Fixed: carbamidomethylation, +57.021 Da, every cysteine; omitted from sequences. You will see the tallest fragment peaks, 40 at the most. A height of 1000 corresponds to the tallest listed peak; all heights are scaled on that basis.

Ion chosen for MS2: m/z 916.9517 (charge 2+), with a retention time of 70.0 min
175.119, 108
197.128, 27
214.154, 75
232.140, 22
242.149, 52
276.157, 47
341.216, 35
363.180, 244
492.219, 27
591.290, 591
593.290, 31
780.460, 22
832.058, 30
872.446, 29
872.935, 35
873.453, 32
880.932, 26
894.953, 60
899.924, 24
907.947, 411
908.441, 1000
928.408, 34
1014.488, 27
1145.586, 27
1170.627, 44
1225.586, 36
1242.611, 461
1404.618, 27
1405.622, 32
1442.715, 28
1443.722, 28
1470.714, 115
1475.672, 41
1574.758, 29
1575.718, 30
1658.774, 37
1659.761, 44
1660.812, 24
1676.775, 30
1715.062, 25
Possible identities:
#1 QLVAGVNYFLDVEMGR plus a sodium ion in place of a proton (+21.982 Da), site not determined: 0.40
Ion assignments:
* 175.119 = y1
* 214.154 = a2
* 232.140 = y2
* 242.149 = b2
* 341.216 = b3
* 363.180 = y3
* 492.219 = y4
* 591.290 = y5
* 907.947 = prec-H2O++
* 908.441 = prec-NH3++
* 1225.586 = b11-NH3
* 1242.611 = b11
* 1404.618 = y12-NH3
* 1405.622 = y12-NH3 isotope
* 1470.714 = b13
* 1475.672 = y13-NH3
* 1658.774 = b15

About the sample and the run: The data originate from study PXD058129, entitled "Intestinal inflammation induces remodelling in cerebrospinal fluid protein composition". The sample comes from Mus musculus. Experimental condition: material: cerebrospinal fluid; extract: ENRICH-iST bead enrichment. The digesting enzyme was trypsin. Run on Q Exactive.